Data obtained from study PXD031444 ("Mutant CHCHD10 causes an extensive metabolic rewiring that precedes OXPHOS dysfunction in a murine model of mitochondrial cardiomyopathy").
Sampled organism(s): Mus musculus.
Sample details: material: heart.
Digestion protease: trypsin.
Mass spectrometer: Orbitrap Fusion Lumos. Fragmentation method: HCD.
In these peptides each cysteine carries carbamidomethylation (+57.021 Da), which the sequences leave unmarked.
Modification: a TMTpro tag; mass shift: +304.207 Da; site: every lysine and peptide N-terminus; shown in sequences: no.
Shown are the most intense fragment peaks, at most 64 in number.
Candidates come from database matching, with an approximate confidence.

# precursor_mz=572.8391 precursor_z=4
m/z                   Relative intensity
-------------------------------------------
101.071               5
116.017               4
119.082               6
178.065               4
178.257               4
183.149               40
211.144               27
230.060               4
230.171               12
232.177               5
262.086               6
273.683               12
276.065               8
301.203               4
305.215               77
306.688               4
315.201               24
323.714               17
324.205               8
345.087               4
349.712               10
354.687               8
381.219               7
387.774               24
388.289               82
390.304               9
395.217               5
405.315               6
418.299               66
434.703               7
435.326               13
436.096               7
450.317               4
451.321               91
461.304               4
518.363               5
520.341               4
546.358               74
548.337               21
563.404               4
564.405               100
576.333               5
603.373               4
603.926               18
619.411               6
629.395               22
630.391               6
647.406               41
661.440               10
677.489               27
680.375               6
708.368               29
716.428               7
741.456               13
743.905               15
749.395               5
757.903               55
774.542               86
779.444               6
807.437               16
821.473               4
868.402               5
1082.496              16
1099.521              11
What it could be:
#1 LQTCCDKPLLK (99%)
Modified residues: only the fixed ones
Chemical formula: C82[13C]21H177N19[15N]6O27S2
Monoisotopic mass: 2287.3214 Da
Error: +2.6 ppm
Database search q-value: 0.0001
Source protein: Albumin (Alb, P07724)
Protein positions: 299-309
Organism: Mus musculus
Observed mass: 2287.327 Da
Fragment assignments:
imm. Q 101.07
int(PL-CO) 183.15
int(PL) 211.14
int(TC) 262.09
int(CD) 276.07
intact tag 305.22
y4 2+ 387.77
a1 390.30
b1 418.30
int(CCD) 436.10
y1 451.32
a2 518.36
int(DK-CO) 520.34
b2 546.36
int(DK) 548.34
y2 564.41
y5 2+ 603.93
a3 619.41
b3-H2O 629.40
b3 647.41
y6 2+ 661.44
y3 677.49
int(CDK) 708.37
y7 2+ 741.46
b7-NH3 2+ 749.40
b7 2+ 757.90
y4 774.54
a4 779.44
b4 807.44
y8 2+ 821.47
int(CCDK) 868.40
b6 1082.50